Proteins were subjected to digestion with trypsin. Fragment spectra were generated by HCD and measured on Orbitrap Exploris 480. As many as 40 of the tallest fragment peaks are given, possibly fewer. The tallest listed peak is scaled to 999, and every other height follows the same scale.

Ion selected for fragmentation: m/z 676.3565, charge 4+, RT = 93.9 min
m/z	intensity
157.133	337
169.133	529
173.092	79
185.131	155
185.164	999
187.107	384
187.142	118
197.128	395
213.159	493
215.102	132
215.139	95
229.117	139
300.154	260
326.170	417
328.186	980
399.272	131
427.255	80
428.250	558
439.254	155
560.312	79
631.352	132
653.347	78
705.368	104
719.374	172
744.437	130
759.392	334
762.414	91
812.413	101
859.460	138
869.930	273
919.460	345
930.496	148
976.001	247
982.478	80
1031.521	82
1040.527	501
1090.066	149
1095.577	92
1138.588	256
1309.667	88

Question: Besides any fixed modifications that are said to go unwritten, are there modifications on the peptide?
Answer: No, none.

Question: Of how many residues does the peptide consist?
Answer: Peptide length = 25 residues.

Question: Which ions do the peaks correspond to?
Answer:
560.312,y5
631.352,y6 +A
744.437,y7 +I
859.460,y8 +D
930.496,y9 +A
719.374,y13++
812.413,y15++ +AD
869.930,y16++ +D
919.460,y17++ +V
976.001,y18++ +I
1040.527,y19++ +E
1090.066,y20++ +V
1138.588,y21++ +P
759.392,y21+++
213.159,b2 +VL
328.186,b3 +D
427.255,b4 +V
1031.521,y19-H2O++
185.164,a2
169.133,internal VP-CO
187.107,internal DV-CO
197.128,internal VP
215.102,internal DV
229.117,internal LD
300.154,internal ADI
326.170,internal PVE
428.250,internal KADI
439.254,internal PVEI
653.347,internal PVEIVD

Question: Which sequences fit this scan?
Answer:
1. VLDVPVEIVDADHQNKADIASNIAR: 99%

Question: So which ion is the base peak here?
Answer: The peak at m/z 185.164 comes from a2, that is, the first 2 residues (VL), charge 1+, minus CO.

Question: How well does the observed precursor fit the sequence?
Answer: Referenced to the computed m/z of 676.3582, the error is -2.4 ppm.

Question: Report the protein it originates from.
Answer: Substrate-binding component of ABC transporter (pRL110400, Q1M5Y6, Rhizobium johnstonii), residues 64 to 88; it is shared, with other genes numbering 2.